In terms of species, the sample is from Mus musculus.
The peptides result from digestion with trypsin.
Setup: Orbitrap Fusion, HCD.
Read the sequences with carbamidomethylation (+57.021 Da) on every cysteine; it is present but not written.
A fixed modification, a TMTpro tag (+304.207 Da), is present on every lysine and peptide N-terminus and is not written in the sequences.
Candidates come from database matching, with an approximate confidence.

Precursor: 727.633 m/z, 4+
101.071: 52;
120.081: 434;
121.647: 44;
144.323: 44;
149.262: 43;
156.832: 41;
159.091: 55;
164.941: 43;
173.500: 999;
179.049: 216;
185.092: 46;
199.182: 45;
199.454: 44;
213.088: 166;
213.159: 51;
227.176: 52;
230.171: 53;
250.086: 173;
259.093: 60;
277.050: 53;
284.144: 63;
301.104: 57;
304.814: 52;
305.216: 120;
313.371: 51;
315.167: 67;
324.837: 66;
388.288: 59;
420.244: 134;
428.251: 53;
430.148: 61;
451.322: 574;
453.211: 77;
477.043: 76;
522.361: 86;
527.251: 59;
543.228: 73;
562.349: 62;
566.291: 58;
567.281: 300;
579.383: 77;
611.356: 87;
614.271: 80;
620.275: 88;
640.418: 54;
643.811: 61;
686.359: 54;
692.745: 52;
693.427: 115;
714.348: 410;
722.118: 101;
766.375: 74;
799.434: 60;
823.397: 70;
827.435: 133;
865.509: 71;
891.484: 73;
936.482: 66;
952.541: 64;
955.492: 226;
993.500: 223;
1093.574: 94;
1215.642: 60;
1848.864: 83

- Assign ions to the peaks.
  451.322: y1 +K
579.383: y2 +Q
693.427: y3 +N
865.509: y5 +TA
952.541: y6 +S
420.244: b1 +D
567.281: b2 +M(+15.99)
714.348: b3 +F
827.435: b4 +L
955.492: b5 +Q
686.359: a3
799.434: a4
315.167: int LNS
428.251: int LNSL
527.251: int PDLNS
101.071: Q immonium
120.081: F immonium
305.216: cleaved tag

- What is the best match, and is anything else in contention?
  DM(+15.99)FLQPDLNSLVDFSTANQK
Conf.: almost certain, 99%
Other possibilities: none in contention

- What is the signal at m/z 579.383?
  mz=579.383; ion=y2; description=the last 2 residues (QK), charge 1+

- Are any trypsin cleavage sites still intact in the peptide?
  Zero.

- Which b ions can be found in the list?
  b1, b2, b3, b4 and b5.